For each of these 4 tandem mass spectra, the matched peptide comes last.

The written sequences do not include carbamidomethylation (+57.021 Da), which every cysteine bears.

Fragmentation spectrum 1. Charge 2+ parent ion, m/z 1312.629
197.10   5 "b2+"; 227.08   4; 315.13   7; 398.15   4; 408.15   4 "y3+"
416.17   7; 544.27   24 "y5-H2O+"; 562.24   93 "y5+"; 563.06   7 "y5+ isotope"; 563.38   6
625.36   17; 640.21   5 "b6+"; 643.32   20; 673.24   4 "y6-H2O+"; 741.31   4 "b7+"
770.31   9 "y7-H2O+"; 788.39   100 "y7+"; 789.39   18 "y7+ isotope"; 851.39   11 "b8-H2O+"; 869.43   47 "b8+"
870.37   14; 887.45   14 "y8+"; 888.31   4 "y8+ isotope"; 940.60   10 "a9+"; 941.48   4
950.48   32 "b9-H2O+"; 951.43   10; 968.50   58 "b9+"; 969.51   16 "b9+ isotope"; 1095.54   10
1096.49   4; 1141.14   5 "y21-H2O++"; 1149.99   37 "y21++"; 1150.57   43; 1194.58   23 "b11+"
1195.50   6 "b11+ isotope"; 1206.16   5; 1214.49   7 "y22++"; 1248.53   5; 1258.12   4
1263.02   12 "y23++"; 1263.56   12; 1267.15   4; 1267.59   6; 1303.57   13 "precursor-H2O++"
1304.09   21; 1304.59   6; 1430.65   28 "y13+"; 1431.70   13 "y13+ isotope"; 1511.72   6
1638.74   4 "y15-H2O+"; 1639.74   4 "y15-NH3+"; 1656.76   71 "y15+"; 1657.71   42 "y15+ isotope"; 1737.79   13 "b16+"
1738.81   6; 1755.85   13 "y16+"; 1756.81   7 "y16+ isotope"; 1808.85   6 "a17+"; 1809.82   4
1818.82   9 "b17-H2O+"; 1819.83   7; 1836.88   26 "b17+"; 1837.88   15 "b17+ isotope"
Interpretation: VPEPGCTKVPEPGCTKVPEPGCTK
P(correct): 99%
Alternatives: none close
Calculated mass: 2623.2444 Da
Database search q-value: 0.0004
Protein match: Small proline-rich protein 3 (SPRR3, Q9UBC9)
Precursor neutral mass: 2623.243 Da

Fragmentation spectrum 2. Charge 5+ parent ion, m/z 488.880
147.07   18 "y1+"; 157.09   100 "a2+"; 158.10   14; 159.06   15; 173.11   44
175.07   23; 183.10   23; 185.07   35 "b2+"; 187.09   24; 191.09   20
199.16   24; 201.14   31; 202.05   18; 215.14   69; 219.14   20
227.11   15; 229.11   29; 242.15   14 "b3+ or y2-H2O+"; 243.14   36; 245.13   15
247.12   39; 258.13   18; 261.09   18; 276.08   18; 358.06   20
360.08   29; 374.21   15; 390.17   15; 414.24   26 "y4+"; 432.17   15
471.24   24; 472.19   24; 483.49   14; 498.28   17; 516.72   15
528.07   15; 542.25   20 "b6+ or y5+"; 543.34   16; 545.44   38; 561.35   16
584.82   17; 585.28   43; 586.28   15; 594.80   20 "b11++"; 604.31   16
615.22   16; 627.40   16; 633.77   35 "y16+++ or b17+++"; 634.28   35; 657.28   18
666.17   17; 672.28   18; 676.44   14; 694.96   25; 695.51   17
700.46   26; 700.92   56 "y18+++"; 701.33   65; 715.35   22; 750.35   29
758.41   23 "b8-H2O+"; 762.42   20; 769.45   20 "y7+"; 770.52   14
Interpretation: ALGVSNFSHFQIEKLLNKPGLK
P(correct): 98%
Alternatives: none close
Calculated mass: 2439.3638 Da
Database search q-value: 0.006
Protein match: Aldo-keto reductase family 1 member B10 (AKR1B10, O60218)
Precursor neutral mass: 2439.364 Da

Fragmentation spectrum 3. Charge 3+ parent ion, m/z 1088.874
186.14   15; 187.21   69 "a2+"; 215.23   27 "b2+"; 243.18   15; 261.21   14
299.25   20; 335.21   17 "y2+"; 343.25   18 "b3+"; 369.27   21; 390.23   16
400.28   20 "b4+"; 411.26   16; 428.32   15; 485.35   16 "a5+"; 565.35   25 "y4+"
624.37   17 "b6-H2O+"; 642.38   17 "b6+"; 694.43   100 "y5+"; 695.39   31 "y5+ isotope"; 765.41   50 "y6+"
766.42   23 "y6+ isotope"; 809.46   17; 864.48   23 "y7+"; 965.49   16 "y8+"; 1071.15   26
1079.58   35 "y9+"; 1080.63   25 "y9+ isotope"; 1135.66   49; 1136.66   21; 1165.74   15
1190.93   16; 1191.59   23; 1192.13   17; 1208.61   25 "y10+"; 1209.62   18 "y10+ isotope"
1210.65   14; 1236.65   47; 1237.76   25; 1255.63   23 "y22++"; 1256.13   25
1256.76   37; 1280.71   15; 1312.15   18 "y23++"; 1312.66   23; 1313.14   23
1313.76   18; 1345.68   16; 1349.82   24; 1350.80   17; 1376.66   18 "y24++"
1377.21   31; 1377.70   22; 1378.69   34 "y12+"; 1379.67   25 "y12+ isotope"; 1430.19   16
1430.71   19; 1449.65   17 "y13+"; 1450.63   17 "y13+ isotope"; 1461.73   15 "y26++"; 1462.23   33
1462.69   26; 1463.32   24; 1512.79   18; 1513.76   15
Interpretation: TLQGLEIELQSQLSM[Oxidation]KAGLENTVAETECR
P(correct): 99%
Alternatives: none close
Calculated mass: 3263.6014 Da
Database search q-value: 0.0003
Protein match: Keratin, type I cytoskeletal 13 (KRT13, P13646)
Precursor neutral mass: 3263.600 Da

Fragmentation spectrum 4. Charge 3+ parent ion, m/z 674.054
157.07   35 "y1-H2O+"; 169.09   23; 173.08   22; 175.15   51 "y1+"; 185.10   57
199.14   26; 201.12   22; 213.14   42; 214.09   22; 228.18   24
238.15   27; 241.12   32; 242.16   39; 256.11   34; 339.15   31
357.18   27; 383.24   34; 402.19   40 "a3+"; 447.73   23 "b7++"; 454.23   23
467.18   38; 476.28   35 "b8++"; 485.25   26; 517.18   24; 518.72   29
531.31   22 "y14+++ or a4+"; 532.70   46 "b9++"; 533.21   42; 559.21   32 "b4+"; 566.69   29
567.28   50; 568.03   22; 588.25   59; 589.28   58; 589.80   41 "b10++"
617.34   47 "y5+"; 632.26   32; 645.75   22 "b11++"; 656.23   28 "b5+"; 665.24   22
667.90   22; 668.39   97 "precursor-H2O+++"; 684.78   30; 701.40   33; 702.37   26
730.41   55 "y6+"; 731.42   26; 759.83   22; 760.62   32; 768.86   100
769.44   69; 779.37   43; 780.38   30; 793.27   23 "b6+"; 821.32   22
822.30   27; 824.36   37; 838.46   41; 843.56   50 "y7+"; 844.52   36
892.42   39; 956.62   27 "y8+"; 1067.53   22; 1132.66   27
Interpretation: CRIEPHTGLLLLSVQKR
P(correct): 99%
Alternatives: none close
Calculated mass: 2019.1411 Da
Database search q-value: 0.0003
Protein match: Desmoplakin (DSP, P15924)
Precursor neutral mass: 2019.140 Da

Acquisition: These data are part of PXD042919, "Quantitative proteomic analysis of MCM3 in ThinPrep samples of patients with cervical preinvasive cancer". The sample was obtained from Homo sapiens. Protease used: trypsin. Fragment masses are of low resolution, good to about 0.5 m/z.